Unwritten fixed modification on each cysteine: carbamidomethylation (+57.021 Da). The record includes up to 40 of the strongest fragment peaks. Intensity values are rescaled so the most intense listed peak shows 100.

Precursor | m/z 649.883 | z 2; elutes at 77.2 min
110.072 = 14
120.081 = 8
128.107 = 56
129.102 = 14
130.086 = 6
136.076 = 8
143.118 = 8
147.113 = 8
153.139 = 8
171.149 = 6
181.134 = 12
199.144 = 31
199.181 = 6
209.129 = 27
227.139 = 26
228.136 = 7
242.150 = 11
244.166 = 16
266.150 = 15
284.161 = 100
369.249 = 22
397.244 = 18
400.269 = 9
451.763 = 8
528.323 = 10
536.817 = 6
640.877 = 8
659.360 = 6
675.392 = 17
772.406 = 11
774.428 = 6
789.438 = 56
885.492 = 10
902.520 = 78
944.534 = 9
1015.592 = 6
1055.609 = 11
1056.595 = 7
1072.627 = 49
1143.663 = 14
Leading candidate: (+42.01)-LAGIINFQRPK
ID confidence: fairly confident, 85%
Modifications: acetylation on the N-terminus
Formula: C60H99N17O15
Calculated mass: 1297.7507 Da
Bonds covered: 10 of 10
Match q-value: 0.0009
Species: Homo sapiens
Observed mass: 1297.751 Da
Stretches of unproven order: none
What each peak is: b3 at 284.161 | y7 at 902.520 | a1 at 128.107 | y6 at 789.438 | y9 at 1072.627 | a2 at 199.144 | b2-H2O at 209.129 | b2 at 227.139 | a4 at 369.249 | b4 at 397.244 | y5 at 675.392 | y2 at 244.166 | b3-H2O at 266.150 | y10 at 1143.663 | y1-H2O at 129.102 | internal AGI at 242.150 | y6-NH3 at 772.406 | b9 at 1055.609 | y4 at 528.323 | y7-NH3 at 885.492 | y3 at 400.269 | y1 at 147.113 | imm F at 120.081 | prec-H2O++ at 640.877 | y7++ at 451.763 | internal IN at 228.136 | y1-NH3 at 130.086 | y9++ at 536.817

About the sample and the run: Taxonomy: Homo sapiens. Proteins were proteolysed with trypsin. Recorded with HCD fragmentation (instrument: Q Exactive).